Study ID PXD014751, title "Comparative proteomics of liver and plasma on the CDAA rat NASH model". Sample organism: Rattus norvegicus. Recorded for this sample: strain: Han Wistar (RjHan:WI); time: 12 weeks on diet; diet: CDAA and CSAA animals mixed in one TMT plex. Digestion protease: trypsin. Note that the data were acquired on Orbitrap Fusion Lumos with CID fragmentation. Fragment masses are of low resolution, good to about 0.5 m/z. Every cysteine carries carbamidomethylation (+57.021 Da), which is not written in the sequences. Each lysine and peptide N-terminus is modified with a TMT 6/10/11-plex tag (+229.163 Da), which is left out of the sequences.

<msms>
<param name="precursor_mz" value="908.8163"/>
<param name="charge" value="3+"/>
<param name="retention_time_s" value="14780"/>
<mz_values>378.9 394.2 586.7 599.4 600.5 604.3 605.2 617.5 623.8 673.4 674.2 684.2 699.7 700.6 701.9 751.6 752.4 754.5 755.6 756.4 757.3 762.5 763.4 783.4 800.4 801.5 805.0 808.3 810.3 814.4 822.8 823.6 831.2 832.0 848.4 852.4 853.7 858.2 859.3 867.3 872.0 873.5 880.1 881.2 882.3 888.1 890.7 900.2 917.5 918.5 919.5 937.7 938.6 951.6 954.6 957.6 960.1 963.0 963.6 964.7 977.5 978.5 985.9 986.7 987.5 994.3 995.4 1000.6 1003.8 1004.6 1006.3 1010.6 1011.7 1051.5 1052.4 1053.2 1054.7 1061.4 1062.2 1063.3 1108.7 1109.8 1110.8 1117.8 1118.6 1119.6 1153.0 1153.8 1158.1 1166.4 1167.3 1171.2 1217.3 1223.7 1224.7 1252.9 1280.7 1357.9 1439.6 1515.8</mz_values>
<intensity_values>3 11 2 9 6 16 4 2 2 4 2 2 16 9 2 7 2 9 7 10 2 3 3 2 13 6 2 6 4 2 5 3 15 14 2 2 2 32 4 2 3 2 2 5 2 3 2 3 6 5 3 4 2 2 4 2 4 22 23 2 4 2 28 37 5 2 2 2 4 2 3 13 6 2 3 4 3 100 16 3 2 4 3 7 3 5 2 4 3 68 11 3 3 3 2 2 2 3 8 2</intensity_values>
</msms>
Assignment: YAHM[Oxidation]VDVGQVGVNVPIPVPLPMF
Reliability: very high, 99%
Calculated mass: 2723.4382 Da | Precursor error: -4.1 ppm | Matched intensity: 41% | Bond coverage: 6 of 22 | Peptide ends: one end was not made by the enzyme
Identified fragments: y3 (394.2) | y5 (604.3) | y7 (800.4) | y9 (1010.6) | y11 (1223.7) | b9++ (623.8) | b12++ (751.6) | b14++ (858.2) | b16++ (963.0) | b18++ (1061.4) | b20++ or y22++ (1166.4) | y5 isotope (605.2) | y7 isotope (801.5) | y11 isotope (1224.7)